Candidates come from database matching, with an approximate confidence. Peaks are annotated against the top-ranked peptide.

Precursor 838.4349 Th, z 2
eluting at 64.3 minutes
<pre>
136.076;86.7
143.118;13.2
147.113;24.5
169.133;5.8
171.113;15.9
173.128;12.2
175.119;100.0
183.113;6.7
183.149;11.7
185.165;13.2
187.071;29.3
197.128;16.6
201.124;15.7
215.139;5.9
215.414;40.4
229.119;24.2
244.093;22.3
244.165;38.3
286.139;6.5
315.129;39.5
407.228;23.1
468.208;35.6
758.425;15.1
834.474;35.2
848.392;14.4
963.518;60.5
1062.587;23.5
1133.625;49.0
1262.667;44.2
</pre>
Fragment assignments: {"136.076": "imm. Y", "143.118": "internal AV-CO", "147.113": "y1", "171.113": "internal AV", "173.128": "internal VT-CO", "183.113": "internal VT-H2O", "187.071": "internal GE", "201.124": "internal VT", "229.119": "internal EV", "244.093": "internal GGE", "244.165": "y2", "286.139": "internal GEV", "315.129": "b4", "407.228": "y3", "834.474": "y8", "963.518": "y9", "1062.587": "y10", "1133.625": "y11", "1262.667": "y12"}
Top hit: AGGEVEAVEGVTGLYPK - 0.99
Mods: none; Elemental formula: C74H118N18O26; Calculated monoisotopic mass: 1674.8465 Da; Precursor error: +5.2 ppm; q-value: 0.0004; Measured neutral mass: 1674.855 Da

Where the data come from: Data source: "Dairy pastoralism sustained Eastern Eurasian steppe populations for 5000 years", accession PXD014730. Sample details: organism: Homo sapiens (ancient); material: dental calculus; extract: demineralized, SP3 protein extraction. Proteolysis was carried out with trypsin. The measurements were made on Q Exactive.